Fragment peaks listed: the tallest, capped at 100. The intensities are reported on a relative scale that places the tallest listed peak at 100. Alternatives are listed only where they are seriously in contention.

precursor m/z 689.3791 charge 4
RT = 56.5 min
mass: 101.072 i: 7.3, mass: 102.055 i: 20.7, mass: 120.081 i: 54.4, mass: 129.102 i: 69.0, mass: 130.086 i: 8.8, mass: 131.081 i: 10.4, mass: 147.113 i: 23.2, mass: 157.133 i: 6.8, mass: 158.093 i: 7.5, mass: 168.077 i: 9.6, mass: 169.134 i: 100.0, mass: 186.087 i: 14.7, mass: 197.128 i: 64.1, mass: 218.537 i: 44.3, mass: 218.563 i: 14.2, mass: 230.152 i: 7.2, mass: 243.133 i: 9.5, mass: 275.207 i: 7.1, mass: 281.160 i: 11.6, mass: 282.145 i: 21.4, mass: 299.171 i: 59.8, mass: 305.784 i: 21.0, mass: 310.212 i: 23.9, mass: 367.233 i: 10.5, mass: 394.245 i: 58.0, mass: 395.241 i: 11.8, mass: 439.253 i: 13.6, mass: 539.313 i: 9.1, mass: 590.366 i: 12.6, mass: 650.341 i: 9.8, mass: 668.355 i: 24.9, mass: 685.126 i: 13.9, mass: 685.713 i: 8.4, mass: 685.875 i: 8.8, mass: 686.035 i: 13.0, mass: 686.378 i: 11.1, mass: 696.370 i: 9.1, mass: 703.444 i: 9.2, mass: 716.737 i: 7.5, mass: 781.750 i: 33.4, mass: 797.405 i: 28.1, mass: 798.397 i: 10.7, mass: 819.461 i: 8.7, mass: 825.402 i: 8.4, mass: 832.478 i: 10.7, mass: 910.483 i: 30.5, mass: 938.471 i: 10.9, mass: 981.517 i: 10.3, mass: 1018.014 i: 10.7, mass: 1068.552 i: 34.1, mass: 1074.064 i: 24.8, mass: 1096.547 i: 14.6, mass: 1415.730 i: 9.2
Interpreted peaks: y1 +K (147.113); y2 +K (275.207); y4 +YT (539.313); y5 +E (668.355); y6 +E (797.405); y7 +L (910.483); y8 +A (981.517); y9 +S (1068.552); y12 +SFL (1415.730); y18²⁺ (1074.064); y20³⁺ +PV (781.750); y21³⁺ +L (819.461); b2 +QG (186.087); b3 +L (299.171); y1-H2O (129.102); y1-NH3 (130.086); y5-H2O (650.341); b2-H2O (168.077); b3-H2O (281.160); b3-NH3 (282.145); b4-H2O (394.245); b6-H2O (590.366); b7-H2O (703.444); b8-H2O (832.478); a1 (101.072); a2 (158.093); p-NH3⁴⁺ (685.126); int PV-CO (169.134); int PV (197.128); int LE (243.133); int LPV (310.212); int PVLE (439.253); immonium E (102.055); immonium F (120.081)
Peptide: QGLLPVLES[+27.9949]FKVSFLSALEEYTKK
Confidence in the match: 0.50
Other candidates: QGLLPVLESFKVS[+27.9949]FLSALEEYTKK 0.15; QGLLPVLESFKVSFLS[+27.9949]ALEEYTKK 0.15; QGLLPVLESFK[+27.9949]VSFLSALEEYTKK 0.05

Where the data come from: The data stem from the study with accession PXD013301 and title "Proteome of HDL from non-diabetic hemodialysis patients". Sample origin: Homo sapiens. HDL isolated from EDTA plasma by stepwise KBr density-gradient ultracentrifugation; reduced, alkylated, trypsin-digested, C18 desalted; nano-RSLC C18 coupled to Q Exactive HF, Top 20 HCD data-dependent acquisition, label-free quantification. The sample: material: HDL from plasma; clinical group: healthy control (potential kidney donor). The protein sample was treated with trypsin for digestion.